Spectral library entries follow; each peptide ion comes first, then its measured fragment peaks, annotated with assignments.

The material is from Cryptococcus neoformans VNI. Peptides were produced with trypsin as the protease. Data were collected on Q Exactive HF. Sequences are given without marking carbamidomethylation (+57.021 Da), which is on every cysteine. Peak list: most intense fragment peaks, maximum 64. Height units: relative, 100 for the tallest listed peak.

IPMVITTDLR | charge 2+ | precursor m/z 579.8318
56.05[3]
70.07[56] "P immonium"
72.08[38] "V immonium"
84.08[2]
86.10[100] "L/I immonium"
101.07[3]
102.06[3]
104.05[12] "M immonium"
110.07[3]
116.07[3]
120.08[7]
129.10[8]
130.09[3]
136.08[5]
143.12[2]
147.11[6]
153.10[5]
169.13[8]
175.12[5] "y1"
183.15[28] "a2"
185.17[7] "internal VI-CO"
187.11[2]
187.14[3] "internal IT-CO"
197.13[6] "internal IT-H2O"
199.18[23]
201.11[20] "internal PM-CO"
201.12[5]
203.12[7] "internal MV-CO"
211.14[30] "b2"
213.16[4] "internal VI"
215.10[3]
215.14[4] "internal IT"
227.18[6]
229.10[36] "internal PM"
231.12[6] "internal MV"
243.13[2]
254.15[4]
260.20[3]
288.20[74] "y2"
324.17[3] "b3-H2O"
328.17[31] "internal PMV"
335.17[2]
342.18[15] "b3"
413.26[13] "a4"
426.20[4]
433.27[3]
433.77[4]
441.25[28] "b4"
450.20[8]
504.28[6] "y4"
523.29[61] "y9^2"
526.34[2] "a5"
554.34[5] "b5"
556.32[3]
584.38[3]
605.33[24] "y5"
612.39[4]
669.41[6]
718.41[28] "y6"
758.38[3]
770.42[3]
771.42[5]
817.48[14] "y7"
948.52[4] "y8"
Est. probability: 99%

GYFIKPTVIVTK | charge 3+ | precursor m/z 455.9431
70.07[3] "P immonium"
72.08[10] "V immonium"
74.06[1] "y1^2"
84.08[6] "K-NH3 immonium"
86.10[13] "L/I immonium"
120.08[21] "F immonium"
129.10[59] "y1-H2O"
130.09[2] "y1-NH3"
136.08[35] "Y immonium"
147.11[5] "y1"
185.16[1] "internal VI-CO"
193.10[100] "a2"
213.16[1] "internal VI"
221.09[16] "b2"
230.15[2] "y2-H2O"
230.66[1] "y4^2"
233.16[17] "internal FI-CO"
242.19[5] "internal IK"
248.16[10] "y2"
261.16[5] "internal FI"
283.14[2]
347.23[6] "y3"
368.16[3] "b3"
379.24[2] "y7^2"
389.25[1] "internal FIK"
411.26[2] "internal PTVI"
443.29[7] "y8^2"
460.31[6] "y4"
510.33[2] "internal PTVIV"
573.37[13] "y10^2"
757.48[12] "y7"
Est. probability: 99%

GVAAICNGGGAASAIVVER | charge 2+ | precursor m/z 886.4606
58.07[4]
62.54[4]
62.77[5]
68.93[4]
72.08[6] "V immonium"
81.22[4]
86.10[14] "L/I immonium"
91.25[4]
101.07[4]
110.39[5]
129.09[4]
129.10[8] "a2"
157.10[11] "b2"
175.12[21] "y1"
187.02[5]
208.94[5]
213.16[5] "internal IV"
214.12[5]
215.14[4]
228.13[26] "b3"
246.16[4]
271.18[12] "a4"
299.17[100] "b4"
304.16[28] "y2"
313.19[10]
324.32[5]
367.23[7]
384.26[35] "a5"
403.23[55] "y3"
412.26[45] "b5"
436.49[5]
459.20[7] "internal AICN"
463.56[4]
502.30[47] "y4"
544.29[5] "a6"
545.04[5]
572.29[13] "b6"
615.38[11] "y5"
623.86[4]
651.29[5]
680.84[7] "y14^2"
686.42[5] "y6"
713.51[11]
773.45[12] "y7"
844.48[6] "y8"
Est. probability: 99%

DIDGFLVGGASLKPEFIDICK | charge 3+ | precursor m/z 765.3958
68.79[1]
68.85[2]
70.07[3] "P immonium"
72.08[15] "V immonium"
72.80[2]
75.23[2]
84.08[4] "K-NH3 immonium"
84.67[1]
86.10[29] "L/I immonium"
88.04[5] "a1"
120.08[6] "F immonium"
129.10[11] "y1-H2O"
136.08[3]
141.10[2]
145.10[3]
147.11[3] "y1"
153.69[2]
156.10[1]
160.57[1]
162.23[2]
173.09[5]
183.11[3]
185.16[2]
187.11[3]
187.14[2]
201.09[2]
201.12[100] "a2"
203.10[7]
204.74[1]
215.14[3]
229.12[35] "b2"
233.16[1]
243.13[3]
257.98[1]
273.12[1] "internal GGAS"
303.17[2]
304.03[3]
307.14[8] "y2"
314.13[3]
318.18[3] "internal GFL"
320.12[6] "internal DGF"
331.16[2]
344.15[6] "b3"
386.20[2]
401.17[11] "b4"
407.04[2]
420.23[4] "y3"
433.21[5] "internal IDGF"
435.15[6]
446.19[1]
461.20[2]
503.92[2]
520.24[9] "a5"
532.28[3]
535.25[2] "y4"
548.23[9] "b5"
634.33[3]
655.58[2]
661.32[3] "b6"
685.41[2]
713.33[4]
767.90[5] "y14^2"
768.40[5] "y14^2 M+1"
817.42[2]
Est. probability: 99%

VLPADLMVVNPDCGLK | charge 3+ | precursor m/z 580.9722
55.05[4]
56.05[2]
70.03[2]
70.07[45] "P immonium"
72.08[100] "V immonium"
74.06[2] "y1^2"
84.04[2]
86.10[54] "L/I immonium"
87.06[8] "N immonium"
102.06[2]
104.05[8] "M immonium"
120.08[7]
129.10[5] "y1-H2O"
130.09[2] "y1-NH3"
136.08[2]
141.10[3] "internal PA-CO"
147.11[7] "y1"
157.10[7]
159.08[4] "internal AD-CO"
169.10[4] "internal PA"
171.15[2]
175.12[4]
185.09[8]
185.16[48] "a2"
187.07[2] "internal AD"
197.09[2]
199.07[2]
199.18[12]
213.16[26] "b2"
214.12[9] "internal VN"
215.14[3]
219.15[4]
227.18[6]
231.10[6]
243.13[2]
247.14[4]
259.09[3]
270.11[2]
284.12[12] "internal PAD"
300.12[3]
341.14[2]
345.17[8] "y6^2"
360.16[2] "internal DLM"
369.21[4]
385.16[2]
388.14[2]
397.21[10] "internal LPAD"
402.19[2] "y7^2"
415.15[3]
452.25[2]
477.25[4] "y4"
500.25[2]
528.25[15] "internal PADLM"
592.27[3] "y5"
599.32[2]
609.36[3] "b6"
619.34[2]
627.32[18] "internal PADLMV"
689.33[17] "y6"
713.41[3]
726.38[4]
740.40[3] "b7"
803.38[6] "y7"
814.34[2]
Est. probability: 99%